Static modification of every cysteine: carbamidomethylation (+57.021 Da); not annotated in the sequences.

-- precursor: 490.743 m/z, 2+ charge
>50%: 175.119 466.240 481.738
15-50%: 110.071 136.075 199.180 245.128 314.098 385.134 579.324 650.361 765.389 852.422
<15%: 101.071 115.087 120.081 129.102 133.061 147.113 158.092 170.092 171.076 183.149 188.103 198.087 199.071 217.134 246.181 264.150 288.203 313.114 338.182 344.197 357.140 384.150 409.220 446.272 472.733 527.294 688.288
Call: QSDALGAYR
Match confidence: 0.99
Formula: C41H65N13O15
Calculated mass: 979.4723 Da
Cleavages seen: 8 of 8
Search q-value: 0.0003
Precursor neutral mass: 979.471 Da
Fragment matches: 466.240: y4+; 481.738: precursor-H2O++; 175.119: y1+; 579.324: y5+; 765.389: y7+; 650.361: y6+; 314.098: b3-NH3+; 136.075: Imm-Y; 385.134: b4-NH3+; 852.422: y8+; 198.087: b2-H2O+; 313.114: b3-H2O+; 101.071: a1+; 158.092: y1-NH3+; 199.071: b2-NH3+; 338.182: y2+; 384.150: b4-H2O+; 409.220: y3+; 188.103: a2+

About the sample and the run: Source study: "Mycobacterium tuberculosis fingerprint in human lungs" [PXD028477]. The study's record names Homo sapiens and Mycobacterium tuberculosis H37Rv. Proteins were digested with trypsin. Data acquired on Q Exactive HF-X.